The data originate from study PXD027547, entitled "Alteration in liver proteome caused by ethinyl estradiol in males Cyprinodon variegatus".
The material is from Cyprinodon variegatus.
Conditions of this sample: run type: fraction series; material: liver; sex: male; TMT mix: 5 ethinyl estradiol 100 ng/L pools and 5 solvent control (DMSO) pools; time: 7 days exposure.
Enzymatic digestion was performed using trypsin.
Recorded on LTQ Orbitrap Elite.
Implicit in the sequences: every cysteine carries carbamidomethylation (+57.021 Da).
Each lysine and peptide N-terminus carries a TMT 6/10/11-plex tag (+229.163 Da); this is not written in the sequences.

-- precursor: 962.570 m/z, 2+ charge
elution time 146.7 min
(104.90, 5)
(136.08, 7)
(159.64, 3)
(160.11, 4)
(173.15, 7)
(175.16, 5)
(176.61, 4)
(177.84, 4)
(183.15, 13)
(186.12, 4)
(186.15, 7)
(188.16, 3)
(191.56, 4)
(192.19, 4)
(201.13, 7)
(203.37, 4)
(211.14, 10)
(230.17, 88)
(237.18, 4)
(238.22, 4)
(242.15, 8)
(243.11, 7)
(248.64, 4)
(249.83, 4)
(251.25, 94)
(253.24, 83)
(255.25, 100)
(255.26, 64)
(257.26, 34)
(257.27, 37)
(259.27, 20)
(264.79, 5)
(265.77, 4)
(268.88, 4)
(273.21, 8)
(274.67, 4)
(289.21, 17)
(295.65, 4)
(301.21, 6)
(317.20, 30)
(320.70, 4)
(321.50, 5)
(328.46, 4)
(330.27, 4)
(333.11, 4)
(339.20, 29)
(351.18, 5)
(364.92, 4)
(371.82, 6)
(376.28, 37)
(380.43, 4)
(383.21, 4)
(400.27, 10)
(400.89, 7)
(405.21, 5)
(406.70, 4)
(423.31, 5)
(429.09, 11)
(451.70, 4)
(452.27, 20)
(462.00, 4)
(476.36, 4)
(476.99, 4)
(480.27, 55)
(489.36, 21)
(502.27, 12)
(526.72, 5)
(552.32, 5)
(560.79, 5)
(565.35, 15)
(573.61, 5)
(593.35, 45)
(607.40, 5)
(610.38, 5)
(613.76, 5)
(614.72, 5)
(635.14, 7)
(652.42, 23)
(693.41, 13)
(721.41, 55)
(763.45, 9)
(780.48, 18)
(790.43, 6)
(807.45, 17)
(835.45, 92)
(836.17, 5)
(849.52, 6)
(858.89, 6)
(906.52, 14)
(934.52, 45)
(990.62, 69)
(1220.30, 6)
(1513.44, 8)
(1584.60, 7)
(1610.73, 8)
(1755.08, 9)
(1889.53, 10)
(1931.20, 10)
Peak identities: 376.28 = y1; 489.36 = y2; 652.42 = y3; 780.48 = y4; 990.62 = y6; 317.20 = b1; 480.27 = b2; 593.35 = b3; 721.41 = b4; 835.45 = b5; 934.52 = b6; 763.45 = y4-NH3; 289.21 = a1; 452.27 = a2; 565.35 = a3; 693.41 = a4; 807.45 = a5; 906.52 = a6; 339.20 = internal PLQ; 405.21 = internal YLQ; 502.27 = internal PLQY; 136.08 = imm. Y; 230.17 = tag ion
Peptide call: SYLQNVPLQYLK, secure
Modifications: only the fixed ones; Formula: C85[13C]8H148N18[15N]2O23; Monoisotopic mass: 1923.1235 Da; Species: Cyprinodon variegatus; Precursor neutral mass: 1923.125 Da; Order not fixed by the main ion series: P7-L8